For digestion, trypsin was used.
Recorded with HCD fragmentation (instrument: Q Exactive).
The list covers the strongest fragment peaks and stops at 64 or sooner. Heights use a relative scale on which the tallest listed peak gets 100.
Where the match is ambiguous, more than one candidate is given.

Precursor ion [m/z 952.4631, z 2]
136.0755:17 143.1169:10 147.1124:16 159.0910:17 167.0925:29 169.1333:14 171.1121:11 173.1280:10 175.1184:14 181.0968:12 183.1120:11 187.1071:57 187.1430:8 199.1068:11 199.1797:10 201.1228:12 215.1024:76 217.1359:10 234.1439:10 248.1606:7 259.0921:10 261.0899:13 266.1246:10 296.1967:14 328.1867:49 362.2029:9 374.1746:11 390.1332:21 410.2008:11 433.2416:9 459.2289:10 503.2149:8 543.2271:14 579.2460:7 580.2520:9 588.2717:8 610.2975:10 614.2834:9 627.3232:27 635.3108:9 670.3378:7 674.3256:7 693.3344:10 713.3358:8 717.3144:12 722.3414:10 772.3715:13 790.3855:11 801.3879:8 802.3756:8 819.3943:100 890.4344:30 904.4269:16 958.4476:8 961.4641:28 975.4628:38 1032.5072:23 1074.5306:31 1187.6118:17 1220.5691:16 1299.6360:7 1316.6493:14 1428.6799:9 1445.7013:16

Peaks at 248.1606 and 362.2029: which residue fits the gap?
Observed difference: 114.0423. Matching residue: asparagine (N). Residue mass: 114.0429.

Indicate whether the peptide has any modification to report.
Yes. To report: carbamidomethylation on H12.

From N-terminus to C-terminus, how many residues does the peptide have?
16 residues long.

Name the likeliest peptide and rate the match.
DVLMEEIVANYH(+57.02)ANTK
How sure: 90%

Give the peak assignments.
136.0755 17 imm. Y
143.1169 10 internal VA-CO
147.1124 16 y1
159.0910 17 unknown
167.0925 29 unknown
169.1333 14 unknown
171.1121 11 internal VA
173.1280 10 unknown
175.1184 14 unknown
181.0968 12 unknown
183.1120 11 unknown
187.1071 57 a2
187.1430 8 unknown
199.1068 11 unknown
199.1797 10 unknown
201.1228 12 unknown
215.1024 76 b2
217.1359 10 unknown
234.1439 10 unknown
248.1606 7 y2
259.0921 10 internal EE
261.0899 13 internal ME
266.1246 10 internal H(+57.02)A
296.1967 14 unknown
328.1867 49 b3
362.2029 9 y3
374.1746 11 internal LME
390.1332 21 internal MEE
410.2008 11 unknown
433.2416 9 y4
459.2289 10 b4
503.2149 8 internal LMEE
543.2271 14 internal ANYH(+57.02)
579.2460 7 unknown
580.2520 9 unknown
588.2717 8 b5
610.2975 10 y5-NH3
614.2834 9 unknown
627.3232 27 y5
635.3108 9 unknown
670.3378 7 unknown
674.3256 7 unknown
693.3344 10 unknown
713.3358 8 unknown
717.3144 12 b6
722.3414 10 unknown
772.3715 13 y6-H2O
790.3855 11 y6
801.3879 8 unknown
802.3756 8 unknown
819.3943 100 unknown
890.4344 30 unknown
904.4269 16 y7
958.4476 8 y8-NH3
961.4641 28 unknown
975.4628 38 y8
1032.5072 23 unknown
1074.5306 31 y9
1187.6118 17 y10
1220.5691 16 unknown
1299.6360 7 y11-NH3
1316.6493 14 y11
1428.6799 9 y12-NH3
1445.7013 16 y12

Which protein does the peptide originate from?
Phosphate acetyltransferase (pta, P0A9M8), residues 85 to 100.

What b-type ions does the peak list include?
b2, b3, b4, b5 and b6.